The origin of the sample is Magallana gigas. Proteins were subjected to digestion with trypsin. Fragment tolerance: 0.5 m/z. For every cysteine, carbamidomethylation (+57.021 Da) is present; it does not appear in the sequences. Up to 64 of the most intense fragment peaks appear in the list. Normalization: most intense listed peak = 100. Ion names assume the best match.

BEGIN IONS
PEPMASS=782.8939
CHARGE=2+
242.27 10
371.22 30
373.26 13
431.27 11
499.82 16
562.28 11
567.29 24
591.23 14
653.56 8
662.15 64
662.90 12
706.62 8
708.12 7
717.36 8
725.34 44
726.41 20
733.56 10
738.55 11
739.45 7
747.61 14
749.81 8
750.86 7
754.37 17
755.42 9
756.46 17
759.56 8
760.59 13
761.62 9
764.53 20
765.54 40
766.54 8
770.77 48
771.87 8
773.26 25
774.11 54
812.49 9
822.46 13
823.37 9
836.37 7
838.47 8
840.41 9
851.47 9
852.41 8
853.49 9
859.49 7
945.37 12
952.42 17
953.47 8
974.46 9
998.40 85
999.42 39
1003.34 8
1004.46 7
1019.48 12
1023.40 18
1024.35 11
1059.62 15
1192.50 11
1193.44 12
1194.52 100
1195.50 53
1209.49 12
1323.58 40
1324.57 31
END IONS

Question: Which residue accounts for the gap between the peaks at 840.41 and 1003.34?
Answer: Peak-to-peak difference 162.93; matches tyrosine (Y), residue mass 163.06.

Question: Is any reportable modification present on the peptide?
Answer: Negative.

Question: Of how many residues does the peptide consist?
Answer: The peptide is 14 residues long.

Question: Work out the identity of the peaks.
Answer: y12^2 = 662.15; parent-18^2 = 774.11; y6 = 725.34; y6 M+1 = 726.41; y9 = 1023.40; y8 = 952.42; b8-18 = 822.46; y11 = 1209.49; y4 = 431.27; y5 = 562.28; y9 M+1 = 1024.35; y11-17 = 1192.50; b8 = 840.41; y8 M+1 = 953.47; b9 = 1003.34; y7 = 838.47; y6-17 = 708.12; b9 M+1 = 1004.46

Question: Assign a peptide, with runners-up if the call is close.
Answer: ELIGEANIYMANAR
Conf.: 99%
Also possible: none in contention

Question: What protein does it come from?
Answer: Cysteine--tRNA ligase, cytoplasmic (A0A8W8MSS6), residues 478 to 491; the same sequence is also encoded elsewhere (other genes: 1).

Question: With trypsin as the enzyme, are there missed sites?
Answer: The peptide contains none.

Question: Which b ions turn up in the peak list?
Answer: b8 and b9.